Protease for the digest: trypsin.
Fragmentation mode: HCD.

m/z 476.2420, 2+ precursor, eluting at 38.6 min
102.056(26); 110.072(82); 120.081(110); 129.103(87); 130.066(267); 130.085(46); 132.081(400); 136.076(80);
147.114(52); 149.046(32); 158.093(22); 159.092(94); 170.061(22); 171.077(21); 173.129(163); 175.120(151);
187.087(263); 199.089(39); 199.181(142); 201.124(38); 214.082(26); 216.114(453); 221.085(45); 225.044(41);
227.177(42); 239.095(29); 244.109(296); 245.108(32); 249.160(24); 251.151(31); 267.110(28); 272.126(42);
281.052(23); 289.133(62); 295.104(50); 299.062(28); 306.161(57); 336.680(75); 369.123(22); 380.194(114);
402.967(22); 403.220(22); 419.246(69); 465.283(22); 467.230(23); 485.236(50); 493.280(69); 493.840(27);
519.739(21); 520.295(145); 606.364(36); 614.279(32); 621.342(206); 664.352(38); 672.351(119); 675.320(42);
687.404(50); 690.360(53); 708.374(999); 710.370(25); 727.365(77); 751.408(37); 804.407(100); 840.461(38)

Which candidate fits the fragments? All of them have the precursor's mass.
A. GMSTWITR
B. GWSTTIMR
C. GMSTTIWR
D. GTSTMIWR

Answer: B (GWSTTIMR). Match counts for b and y ions: 1 for A, 7 for B, 1 for C and 1 for D.

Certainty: secure, 99%
What each peak is:
  158.093 y1-NH3
  159.092 imm. W
  175.120 y1
  216.114 a2
  244.109 b2
  289.133 y2-NH3
  306.161 y2
  403.220 internal-STTI
  419.246 y3
  520.295 y4
  621.342 y5
  690.360 y6-H2O
  708.374 y6